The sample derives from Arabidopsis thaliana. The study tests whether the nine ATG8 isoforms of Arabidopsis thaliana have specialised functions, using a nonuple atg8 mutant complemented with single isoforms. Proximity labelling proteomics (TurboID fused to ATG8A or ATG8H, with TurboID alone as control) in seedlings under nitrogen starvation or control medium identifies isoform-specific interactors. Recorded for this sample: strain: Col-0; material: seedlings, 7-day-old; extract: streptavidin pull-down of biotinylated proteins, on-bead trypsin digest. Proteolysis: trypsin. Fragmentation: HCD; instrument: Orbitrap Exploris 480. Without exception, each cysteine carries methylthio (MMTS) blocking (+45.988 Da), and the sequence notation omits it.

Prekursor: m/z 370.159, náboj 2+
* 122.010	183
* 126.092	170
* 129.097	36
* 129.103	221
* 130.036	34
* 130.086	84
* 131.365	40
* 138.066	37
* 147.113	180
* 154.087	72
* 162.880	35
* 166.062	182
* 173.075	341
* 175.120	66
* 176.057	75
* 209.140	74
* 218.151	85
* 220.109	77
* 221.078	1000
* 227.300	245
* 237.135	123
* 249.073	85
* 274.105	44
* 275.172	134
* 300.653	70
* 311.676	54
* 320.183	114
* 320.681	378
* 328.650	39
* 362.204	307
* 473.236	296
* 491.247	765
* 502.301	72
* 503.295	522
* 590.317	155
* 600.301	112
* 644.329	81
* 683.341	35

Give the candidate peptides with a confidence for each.
CVESGAK, 99%

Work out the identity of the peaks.
147.113 y1 +K, 218.151 y2 +A, 275.172 y3 +G, 362.204 y4 +S, 491.247 y5 +E, 590.317 y6 +V, 249.073 b2 +CV, 129.103 y1-H2O, 130.086 y1-NH3, 473.236 y5-H2O, 122.010 a1, 221.078 a2, 274.105 internal ESG

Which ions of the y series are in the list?
y1, y2, y3, y4, y5 and y6.